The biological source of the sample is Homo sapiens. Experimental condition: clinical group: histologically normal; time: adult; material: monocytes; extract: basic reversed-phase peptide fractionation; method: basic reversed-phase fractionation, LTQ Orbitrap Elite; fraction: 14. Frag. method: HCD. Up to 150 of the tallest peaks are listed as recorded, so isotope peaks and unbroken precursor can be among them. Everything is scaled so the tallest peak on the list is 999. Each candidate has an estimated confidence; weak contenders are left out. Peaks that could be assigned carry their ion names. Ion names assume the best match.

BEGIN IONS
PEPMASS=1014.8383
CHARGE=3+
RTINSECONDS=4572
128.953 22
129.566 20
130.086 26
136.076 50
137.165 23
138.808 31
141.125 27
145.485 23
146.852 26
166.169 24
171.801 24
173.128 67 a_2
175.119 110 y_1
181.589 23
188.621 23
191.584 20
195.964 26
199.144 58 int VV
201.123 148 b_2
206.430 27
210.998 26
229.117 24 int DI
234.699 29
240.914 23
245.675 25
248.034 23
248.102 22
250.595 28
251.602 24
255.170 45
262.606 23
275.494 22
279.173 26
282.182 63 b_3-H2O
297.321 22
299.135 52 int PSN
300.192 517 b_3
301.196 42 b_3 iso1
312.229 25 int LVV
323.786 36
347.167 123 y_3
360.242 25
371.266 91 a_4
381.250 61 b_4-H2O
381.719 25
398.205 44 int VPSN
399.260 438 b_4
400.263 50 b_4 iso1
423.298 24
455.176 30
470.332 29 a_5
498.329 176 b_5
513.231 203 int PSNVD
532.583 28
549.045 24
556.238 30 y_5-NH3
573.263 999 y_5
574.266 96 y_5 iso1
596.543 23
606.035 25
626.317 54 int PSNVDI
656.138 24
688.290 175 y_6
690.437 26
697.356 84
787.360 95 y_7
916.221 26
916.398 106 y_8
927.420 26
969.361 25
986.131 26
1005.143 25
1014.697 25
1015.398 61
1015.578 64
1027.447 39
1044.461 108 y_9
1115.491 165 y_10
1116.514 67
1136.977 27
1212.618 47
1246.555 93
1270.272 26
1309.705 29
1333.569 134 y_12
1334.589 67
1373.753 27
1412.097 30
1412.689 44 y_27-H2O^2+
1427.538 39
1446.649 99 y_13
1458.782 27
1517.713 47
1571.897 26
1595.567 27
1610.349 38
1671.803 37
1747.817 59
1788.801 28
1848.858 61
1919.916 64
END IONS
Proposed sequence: SLVVVPSNVDIATTEALSMAQEVDPEGDR
Posterior probability: 0.99
Mods: none | Matched intensity: 66% | Protein: Interferon-induced GTP-binding protein Mx1 (MX1, P20591) | Measured neutral mass: 3041.493 Da | Residues whose order the peaks leave open: S1-L2, P6-A16, S18-M19, P25-E26, G27-D28